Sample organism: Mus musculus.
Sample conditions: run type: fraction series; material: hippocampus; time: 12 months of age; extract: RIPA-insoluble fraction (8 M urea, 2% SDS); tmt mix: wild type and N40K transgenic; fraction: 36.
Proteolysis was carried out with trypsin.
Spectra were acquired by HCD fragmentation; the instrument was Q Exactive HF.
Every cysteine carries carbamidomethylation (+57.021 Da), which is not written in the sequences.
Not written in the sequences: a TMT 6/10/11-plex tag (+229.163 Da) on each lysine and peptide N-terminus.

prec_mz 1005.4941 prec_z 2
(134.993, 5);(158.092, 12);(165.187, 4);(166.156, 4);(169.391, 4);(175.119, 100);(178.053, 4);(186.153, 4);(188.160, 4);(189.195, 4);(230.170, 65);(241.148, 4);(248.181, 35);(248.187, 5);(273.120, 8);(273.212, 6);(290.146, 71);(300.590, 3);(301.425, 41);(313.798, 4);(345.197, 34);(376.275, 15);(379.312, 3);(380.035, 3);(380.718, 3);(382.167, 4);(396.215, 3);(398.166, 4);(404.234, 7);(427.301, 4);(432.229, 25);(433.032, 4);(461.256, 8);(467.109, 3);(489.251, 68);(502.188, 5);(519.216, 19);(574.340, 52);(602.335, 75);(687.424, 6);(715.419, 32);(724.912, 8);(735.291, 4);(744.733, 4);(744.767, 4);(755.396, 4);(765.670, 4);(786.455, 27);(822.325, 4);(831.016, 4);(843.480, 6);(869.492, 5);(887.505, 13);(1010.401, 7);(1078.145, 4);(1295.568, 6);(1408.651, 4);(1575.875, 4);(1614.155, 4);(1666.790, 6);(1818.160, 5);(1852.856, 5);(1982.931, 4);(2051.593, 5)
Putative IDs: {"DSGIIATITSSSENDDR": "99%"}
Modified residues: only the fixed ones
Share of listed intensity explained: 73%
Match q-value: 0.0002
Protein match: Protein TANC1 (Tanc1, Q0VGY8)
Location: 220-236
Neutral mass: 2008.974 Da
Annotation:
158.09  y1-17
175.12  y1
230.17  intact tag
273.12  y2-17
290.15  y2
345.20  b1
404.23  a2
432.23  b2
461.26  a3
489.25  b3
502.19  y4-17
519.22  y4
574.34  a4
602.34  b4
687.42  a5
715.42  b5
735.29  y6
786.46  b6
822.33  y7
869.49  b7-18
887.51  b7
1010.40  y9
1295.57  y12
1408.65  y13